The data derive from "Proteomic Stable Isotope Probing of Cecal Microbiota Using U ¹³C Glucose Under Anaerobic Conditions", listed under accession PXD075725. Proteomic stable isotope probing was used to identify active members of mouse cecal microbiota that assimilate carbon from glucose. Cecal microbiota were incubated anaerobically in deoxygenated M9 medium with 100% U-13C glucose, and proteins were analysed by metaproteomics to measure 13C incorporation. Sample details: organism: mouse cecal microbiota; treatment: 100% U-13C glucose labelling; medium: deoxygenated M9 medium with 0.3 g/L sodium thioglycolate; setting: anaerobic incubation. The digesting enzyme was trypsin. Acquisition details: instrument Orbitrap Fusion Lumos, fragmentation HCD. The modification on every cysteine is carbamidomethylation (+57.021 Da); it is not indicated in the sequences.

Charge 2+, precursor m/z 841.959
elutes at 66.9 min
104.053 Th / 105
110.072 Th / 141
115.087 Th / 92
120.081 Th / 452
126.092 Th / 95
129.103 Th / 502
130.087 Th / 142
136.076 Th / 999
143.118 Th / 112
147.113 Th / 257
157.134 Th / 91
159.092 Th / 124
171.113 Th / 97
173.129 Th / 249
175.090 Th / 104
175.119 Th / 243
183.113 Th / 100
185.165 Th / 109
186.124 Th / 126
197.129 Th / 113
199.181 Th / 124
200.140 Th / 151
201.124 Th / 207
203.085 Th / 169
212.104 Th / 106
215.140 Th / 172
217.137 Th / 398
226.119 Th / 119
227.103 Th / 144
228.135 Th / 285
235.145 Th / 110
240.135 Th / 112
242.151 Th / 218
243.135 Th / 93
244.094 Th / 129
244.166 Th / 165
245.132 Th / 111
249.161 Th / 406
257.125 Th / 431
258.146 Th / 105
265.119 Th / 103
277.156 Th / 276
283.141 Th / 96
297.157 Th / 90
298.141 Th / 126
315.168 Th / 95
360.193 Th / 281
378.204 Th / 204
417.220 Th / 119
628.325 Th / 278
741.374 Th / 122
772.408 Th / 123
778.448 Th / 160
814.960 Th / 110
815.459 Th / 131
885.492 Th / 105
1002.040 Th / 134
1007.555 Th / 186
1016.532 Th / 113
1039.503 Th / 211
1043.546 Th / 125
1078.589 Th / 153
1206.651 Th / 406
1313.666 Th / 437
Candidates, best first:
#1 IYTVGAATQGLANYLK	probable, 90%
Modifications: none; Chemical formula: C77H123N19O23; Theoretical neutral mass: 1681.9039 Da; Cleavages seen: 7 of 15; Peptide ends: one end was not made by the enzyme
Peak identities:
* 147.113 = y1
* 778.448 = y7
* 1007.555 = y9
* 1078.589 = y10
* 1206.651 = y12
* 277.156 = b2
* 378.204 = b3
* 129.103 = y1-H2O
* 130.087 = y1-NH3
* 360.193 = b3-H2O
* 249.161 = a2
* 228.135 = int. VGA
* 240.135 = int. TVG-H2O
* 242.151 = int. GLA
* 258.146 = int. TVG
* 136.076 = immonium Y